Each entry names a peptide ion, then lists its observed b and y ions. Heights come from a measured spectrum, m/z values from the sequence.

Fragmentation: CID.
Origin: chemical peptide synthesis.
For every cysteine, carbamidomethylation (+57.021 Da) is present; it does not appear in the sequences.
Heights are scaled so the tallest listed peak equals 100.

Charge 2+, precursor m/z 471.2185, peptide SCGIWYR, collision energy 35
mz[694.367] = 100 y5, mz[524.262] = 57 y3, mz[248.070] = 30 b2, mz[418.175] = 22 b4, mz[305.091] = 11 b3,
mz[427.703] = 11 y6++, mz[338.182] = 10 y2, mz[637.346] = 8 y4, mz[604.255] = 5 b5, mz[175.119] = 3 y1,
mz[767.318] = 2 b6, mz[347.687] = 1 y5++, mz[854.398] = 1 y6

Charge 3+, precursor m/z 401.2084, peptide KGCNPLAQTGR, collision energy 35
mz[532.284] = 100 y5, mz[335.671] = 96 b6++, mz[279.129] = 57 b5++, mz[461.247] = 48 y4, mz[371.189] = 46 b7++,
mz[371.714] = 32 y7++, mz[514.253] = 21 b10++, mz[266.646] = 19 y5++, mz[333.188] = 17 y3, mz[460.197] = 17 b4,
mz[670.334] = 14 b6, mz[435.219] = 13 b8++, mz[485.742] = 11 b9++, mz[231.127] = 10 y4++, mz[232.140] = 8 y2,
mz[175.119] = 5 y1, mz[508.751] = 5 y9++, mz[741.371] = 5 b7, mz[557.250] = 4 b5, mz[346.154] = 3 b3,
mz[742.421] = 1 y7, mz[645.368] = 1 y6, mz[167.098] = 1 y3++, mz[186.124] = 1 b2, mz[869.430] = 1 b8,
mz[230.602] = 1 b4++

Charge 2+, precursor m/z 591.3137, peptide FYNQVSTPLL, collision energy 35
mz[342.239] = 100 y3, mz[652.309] = 75 b5, mz[739.341] = 73 b6, mz[530.318] = 64 y5, mz[443.286] = 58 y4,
mz[840.389] = 32 b7, mz[553.241] = 20 b4, mz[629.387] = 11 y6, mz[1050.526] = 7 b9, mz[245.186] = 5 y2,
mz[425.182] = 3 b3, mz[937.441] = 2 b8, mz[311.139] = 2 b2